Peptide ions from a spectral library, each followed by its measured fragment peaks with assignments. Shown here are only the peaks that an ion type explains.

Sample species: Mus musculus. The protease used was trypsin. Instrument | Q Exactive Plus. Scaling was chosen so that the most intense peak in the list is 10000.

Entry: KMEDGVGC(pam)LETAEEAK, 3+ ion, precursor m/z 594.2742
129.102 ... 4460 [y1-H2O]
130.086 ... 1388 [y1-NH3]
147.112 ... 2323 [y1]
173.091 ... 1415 [internal TA]
201.086 ... 1477 [internal AE]
201.123 ... 2708 [y2-NH3]
203.102 ... 2321 [internal ET-CO]
204.079 ... 2054 [internal GC(pam)-CO]
213.086 ... 992 [internal ET-H2O]
218.149 ... 3740 [y2]
231.096 ... 1953 [internal ET]
232.074 ... 1670 [internal GC(pam)]
243.133 ... 1289 [internal LE]
259.092 ... 1057 [internal EE]
260.142 ... 1110 [b2]
284.123 ... 768 [internal ETA-H2O]
302.134 ... 845 [internal ETA]
329.181 ... 2078 [y3-H2O]
330.128 ... 1577 [internal AEE]
347.192 ... 2026 [y3]
431.176 ... 803 [internal ETAE]
476.233 ... 3174 [y4]
504.209 ... 1423 [b4]
547.271 ... 4280 [y5]
561.233 ... 3728 [b5]
632.308 ... 951 [a6]
642.291 ... 797 [b6-H2O]
648.317 ... 10000 [y6]
660.300 ... 3347 [b6]
699.308 ... 1432 [b7-H2O]
717.323 ... 5483 [b7]
759.351 ... 3865 [y7-H2O]
777.360 ... 9683 [y7]
872.431 ... 915 [y8-H2O]
890.446 ... 4338 [y8]
891.376 ... 3459 [b8]
1004.457 ... 903 [b9]
Assignment confidence: fairly high

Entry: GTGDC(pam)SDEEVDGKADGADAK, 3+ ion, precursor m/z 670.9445
141.065 ... 2683 [b2-H2O]
147.112 ... 2579 [y1]
159.076 ... 3239 [b2]
198.087 ... 2154 [b3-H2O]
218.149 ... 10000 [y2]
313.114 ... 681 [b4-H2O]
333.174 ... 702 [y3]
347.101 ... 830 [internal GDC(pam)]
377.111 ... 675 [internal DC(pam)S]
416.709 ... 682 [y9^2+]
461.147 ... 806 [internal SDEE]
461.235 ... 3596 [y5]
523.759 ... 1540 [y11^2+]
576.261 ... 2693 [y6]
647.293 ... 4174 [y7]
652.799 ... 2443 [y13^2+]
710.313 ... 3742 [y14^2+]
744.826 ... 755 [y15-H2O^2+]
753.831 ... 6140 [y15^2+]
832.421 ... 3519 [y9]
840.851 ... 3453 [y16^2+]
926.882 ... 3146 [y18^2+]
947.444 ... 4413 [y10]
1046.523 ... 2309 [y11]
1175.552 ... 1638 [y12]
Assignment confidence: fairly high

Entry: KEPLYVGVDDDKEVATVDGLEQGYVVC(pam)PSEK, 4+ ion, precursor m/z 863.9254
240.097 ... 1281 [internal EQ-H2O]
240.133 ... 2146 [b2-H2O]
258.108 ... 335 [internal EQ]
258.143 ... 1227 [b2]
263.139 ... 301 [internal YV]
272.124 ... 332 [internal GVD]
286.140 ... 572 [internal DGL]
296.123 ... 570 [internal PSE-H2O]
314.134 ... 662 [internal PSE]
320.161 ... 289 [internal YVG]
363.187 ... 912 [y3]
374.209 ... 1190 [internal PLY]
442.229 ... 662 [y4-H2O]
460.239 ... 10000 [y4]
468.286 ... 1117 [b4]
473.276 ... 753 [internal PLYV]
581.777 ... 1023 [y10-H2O^2+]
614.313 ... 289 [b5-NH3]
616.276 ... 756 [y5-H2O]
631.344 ... 2080 [b5]
634.285 ... 7651 [y5]
730.415 ... 2079 [b6]
733.353 ... 7939 [y6]
744.863 ... 622 [b13^2+]
787.433 ... 756 [b7]
794.403 ... 1001 [b14^2+]
820.068 ... 715 [b23^3+]
829.910 ... 975 [b15^2+]
832.421 ... 5430 [y7]
871.436 ... 1541 [b16-H2O^2+]
880.440 ... 1605 [b16^2+]
886.509 ... 939 [b8]
920.969 ... 624 [b17-H2O^2+]
929.971 ... 814 [b17^2+]
987.487 ... 958 [b18^2+]
995.485 ... 2891 [y8]
1006.994 ... 593 [b19-H2O^2+]
1015.994 ... 2286 [b19^2+]
1052.506 ... 6470 [y9]
1063.531 ... 691 [b20-H2O^2+]
1072.540 ... 1287 [b20^2+]
1137.065 ... 927 [b21^2+]
1180.562 ... 1465 [y10]
1192.565 ... 326 [b22-NH3^2+]
1221.093 ... 636 [b23-NH3^2+]
1229.597 ... 1392 [b23^2+]
1231.589 ... 825 [b11]
1309.611 ... 888 [y11]
Assignment confidence: fairly high

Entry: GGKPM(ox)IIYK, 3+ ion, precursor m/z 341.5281
84.081 ... 6592 [K-NH3 immonium]
86.097 ... 7104 [L/I immonium]
87.056 ... 1360 [a2]
101.107 ... 411 [K immonium]
115.050 ... 623 [b2]
129.102 ... 10000 [y1-H2O]
130.086 ... 1716 [y1-NH3]
136.075 ... 2213 [Y immonium]
147.112 ... 2690 [y1]
310.175 ... 2164 [y2]
320.194 ... 589 [p-CH4SO^3+]
358.177 ... 724 [internal PM(ox)I]
358.720 ... 416 [y6-CH4SO^2+]
390.717 ... 907 [y6^2+]
423.256 ... 506 [y3]
471.262 ... 566 [internal PM(ox)II]
483.278 ... 225 [y8^2+]
487.230 ... 559 [b5]
600.318 ... 200 [b6]
716.431 ... 986 [y6-CH4SO]
780.429 ... 1004 [y6]
Assignment confidence: fairly high

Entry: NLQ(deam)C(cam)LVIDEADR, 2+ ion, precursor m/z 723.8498
102.055 ... 1426 [E immonium]
175.119 ... 4089 [y1]
200.139 ... 10000 [a2]
211.107 ... 1039 [b2-NH3]
228.134 ... 7568 [b2]
274.121 ... 440 [internal C(cam)L]
290.080 ... 565 [internal Q(deam)C(cam)]
340.150 ... 525 [b3-NH3]
357.177 ... 2424 [b3]
361.182 ... 989 [y3]
373.189 ... 420 [internal C(cam)LV]
403.165 ... 923 [internal LQ(deam)C(cam)]
490.225 ... 3242 [y4]
517.210 ... 482 [b4]
605.250 ... 3052 [y5]
718.334 ... 6245 [y6]
817.404 ... 6001 [y7]
930.490 ... 3333 [y8]
1090.521 ... 5044 [y9]
1201.545 ... 505 [y10-H2O]
1219.559 ... 4009 [y10]
Assignment confidence: high